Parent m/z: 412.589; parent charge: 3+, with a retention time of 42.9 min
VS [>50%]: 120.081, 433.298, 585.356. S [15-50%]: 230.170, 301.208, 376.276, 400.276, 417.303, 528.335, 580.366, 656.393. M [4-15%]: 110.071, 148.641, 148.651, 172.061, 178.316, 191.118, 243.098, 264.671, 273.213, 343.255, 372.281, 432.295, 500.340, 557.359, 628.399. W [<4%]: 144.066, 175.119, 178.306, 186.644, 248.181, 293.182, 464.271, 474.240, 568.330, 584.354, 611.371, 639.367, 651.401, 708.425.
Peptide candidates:
  [TMT6plex]-AVQGAFGK[TMT6plex] (firm)
Monoisotopic mass: 1234.7440 Da
Backbone bonds with an ion: 7 of 7
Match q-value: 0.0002
Neutral mass: 1234.745 Da
Residues the ladder does not order: none
Peak annotations: 376.276 y1 | 433.298 y2 | 580.366 y3 | 651.401 y4 | 708.425 y5 | 301.208 b1 | 400.276 b2 | 528.335 b3 | 585.356 b4 | 656.393 b5 | 568.330 b4-NH3 | 639.367 b5-NH3 | 273.213 a1 | 372.281 a2 | 500.340 a3 | 557.359 a4 | 628.399 a5 | 120.081 immonium F | 230.170 tag ion

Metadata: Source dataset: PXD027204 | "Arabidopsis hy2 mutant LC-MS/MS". This sample is of Arabidopsis thaliana origin. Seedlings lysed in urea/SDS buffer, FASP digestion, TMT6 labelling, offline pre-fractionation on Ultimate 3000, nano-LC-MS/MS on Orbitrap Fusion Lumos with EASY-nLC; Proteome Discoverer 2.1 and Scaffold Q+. The protease used was trypsin. Spectra from Orbitrap Fusion Lumos, fragmentation method HCD.